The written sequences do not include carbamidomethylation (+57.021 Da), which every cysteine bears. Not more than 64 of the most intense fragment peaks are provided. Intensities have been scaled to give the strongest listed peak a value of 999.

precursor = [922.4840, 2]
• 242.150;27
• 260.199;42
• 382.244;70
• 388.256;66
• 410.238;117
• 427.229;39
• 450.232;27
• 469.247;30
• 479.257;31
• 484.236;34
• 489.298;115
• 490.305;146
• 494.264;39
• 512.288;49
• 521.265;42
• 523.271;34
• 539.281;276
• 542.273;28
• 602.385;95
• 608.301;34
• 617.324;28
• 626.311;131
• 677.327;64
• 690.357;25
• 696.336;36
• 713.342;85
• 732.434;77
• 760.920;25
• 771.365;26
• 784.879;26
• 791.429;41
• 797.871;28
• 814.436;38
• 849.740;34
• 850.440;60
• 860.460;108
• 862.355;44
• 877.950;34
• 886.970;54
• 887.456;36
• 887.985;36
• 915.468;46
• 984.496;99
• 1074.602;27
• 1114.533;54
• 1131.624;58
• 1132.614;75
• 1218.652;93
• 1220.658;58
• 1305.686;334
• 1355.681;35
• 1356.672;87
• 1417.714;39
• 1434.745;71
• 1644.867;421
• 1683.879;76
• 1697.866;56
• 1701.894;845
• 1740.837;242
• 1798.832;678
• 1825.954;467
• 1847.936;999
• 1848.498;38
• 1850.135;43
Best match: AAGPLESSGK(hib)EEITQLK (0.90)
Modified residues: hydroxyisobutyrylation on K10
Calculated monoisotopic mass: 1842.9575 Da
Precursor error: -2.2 ppm
Cleavages seen: 14 of 16
From protein: Ribosome-binding protein 1 (Rrbp1, Q99PL5)
Protein positions: 1529-1545
Ions assigned: 242.150 (int(QL)), 260.199 (y2), 382.244 (a5), 388.256 (y3), 410.238 (b5), 484.236 (b10-NH3++), 489.298 (y4), 521.265 (b6-H2O), 539.281 (b6), 602.385 (y5), 608.301 (b7-H2O), 626.311 (b7), 713.342 (b8), 814.436 (y14-NH3++), 860.460 (y7), 877.950 (y16-H2O++), 886.970 (y16++), 984.496 (b10), 1074.602 (y8), 1131.624 (y9), 1218.652 (y10), 1305.686 (y11), 1355.681 (b13), 1417.714 (y12-NH3), 1434.745 (y12), 1644.867 (y14), 1683.879 (y15-H2O), 1697.866 (b16), 1701.894 (y15)

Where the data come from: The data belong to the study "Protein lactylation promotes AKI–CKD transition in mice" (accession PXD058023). Taxonomy: Mus musculus. The digest was prepared with trypsin. The instrument used was timsTOF Pro. Processing: isotope clusters collapsed and converted to charge 1; other peaks left as measured.